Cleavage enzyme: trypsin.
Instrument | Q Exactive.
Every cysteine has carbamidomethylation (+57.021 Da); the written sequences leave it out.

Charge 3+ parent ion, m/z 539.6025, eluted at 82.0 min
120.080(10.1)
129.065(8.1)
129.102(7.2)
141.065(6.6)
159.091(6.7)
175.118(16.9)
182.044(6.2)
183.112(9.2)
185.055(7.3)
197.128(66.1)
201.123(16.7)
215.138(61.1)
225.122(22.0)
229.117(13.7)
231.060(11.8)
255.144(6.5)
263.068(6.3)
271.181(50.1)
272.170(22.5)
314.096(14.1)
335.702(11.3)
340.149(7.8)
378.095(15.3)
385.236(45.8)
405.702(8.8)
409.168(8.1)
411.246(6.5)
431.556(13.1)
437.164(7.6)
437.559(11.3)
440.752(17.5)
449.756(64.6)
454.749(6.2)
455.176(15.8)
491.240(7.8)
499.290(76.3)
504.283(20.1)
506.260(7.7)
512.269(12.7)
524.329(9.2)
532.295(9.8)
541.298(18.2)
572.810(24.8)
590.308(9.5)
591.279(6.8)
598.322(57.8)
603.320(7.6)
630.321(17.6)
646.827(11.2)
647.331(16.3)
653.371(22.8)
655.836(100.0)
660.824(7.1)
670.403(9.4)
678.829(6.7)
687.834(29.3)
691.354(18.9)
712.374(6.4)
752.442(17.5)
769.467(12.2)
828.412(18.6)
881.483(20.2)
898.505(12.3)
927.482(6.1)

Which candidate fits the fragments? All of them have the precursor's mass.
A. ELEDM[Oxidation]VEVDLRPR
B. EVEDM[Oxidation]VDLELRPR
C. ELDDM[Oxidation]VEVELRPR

C, peptide ELDDM[Oxidation]VEVELRPR. Matches among the b and y ions: 4 for A, 11 for B and 13 for C.

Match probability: 99%
Matched peaks:
mz,ion
655.836,y11-64(2+)
499.290,y8(2+)
449.756,y7(2+)
215.138,a2
598.322,y10-64(2+)
271.181,y4(2+)
385.236,y6(2+)
687.834,y11(2+)
572.810,y9(2+)
653.371,y5-17
272.170,y2
225.122,b2-18
881.483,y7-17
630.321,y10(2+)
440.752,y7-18(2+)
752.442,y6-17
175.118,y1
201.123,int. LD-28
455.176,b4-18
378.095,int. DDM[Oxidation]
229.117,int. LD
898.505,y7
769.467,y6
231.060,int. DD
335.702,y5(2+)
670.403,y5
524.329,y4-17
340.149,b3-18
678.829,y11-18(2+)
255.144,y2-17
411.246,y3-17
263.068,int. DM[Oxidation]